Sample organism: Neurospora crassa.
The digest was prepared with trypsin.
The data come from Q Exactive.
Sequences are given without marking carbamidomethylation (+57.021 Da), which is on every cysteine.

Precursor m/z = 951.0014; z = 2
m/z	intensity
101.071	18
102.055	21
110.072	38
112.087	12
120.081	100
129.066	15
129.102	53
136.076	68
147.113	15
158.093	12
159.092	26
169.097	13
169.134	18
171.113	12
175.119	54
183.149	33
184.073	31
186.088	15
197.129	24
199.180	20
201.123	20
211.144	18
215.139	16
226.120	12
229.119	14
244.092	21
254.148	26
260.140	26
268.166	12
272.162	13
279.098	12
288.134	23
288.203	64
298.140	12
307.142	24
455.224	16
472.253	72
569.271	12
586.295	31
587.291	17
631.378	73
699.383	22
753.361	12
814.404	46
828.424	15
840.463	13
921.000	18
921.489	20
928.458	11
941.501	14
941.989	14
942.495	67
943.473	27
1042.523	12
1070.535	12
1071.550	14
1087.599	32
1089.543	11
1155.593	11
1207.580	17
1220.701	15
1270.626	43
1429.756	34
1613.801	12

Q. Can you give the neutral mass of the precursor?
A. Evaluating 2 × (m/z − 1.00728) gives 1899.988 Da.

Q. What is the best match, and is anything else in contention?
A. RSLDNLDEVLDTLELR (0.99)

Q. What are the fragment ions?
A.
175.12 → y1+
288.20 → y2+
631.38 → y5+
1087.60 → y9+
1429.76 → y12+
472.25 → b4+
586.30 → b5+
699.38 → b6+
814.40 → b7+
1042.52 → b9+
1155.59 → b10+
1270.63 → b11+
1613.80 → b14+
158.09 → y1-NH3+
455.22 → b4-NH3+
569.27 → b5-NH3+
941.99 → parent-H2O++
942.50 → parent-NH3++
102.06 → E immonium
112.09 → R-NH3 immonium

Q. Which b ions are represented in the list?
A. b4, b5, b6, b7, b9, b10, b11 and b14.

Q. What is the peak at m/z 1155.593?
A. m/z 1155.593 = b10+; the first 10 residues (RSLDNLDEVL), charge 1+.

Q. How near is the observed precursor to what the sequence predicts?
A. Theoretical m/z = 951.0024, thus error = -1.0 ppm.

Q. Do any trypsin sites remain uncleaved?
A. The count is 1, after R1.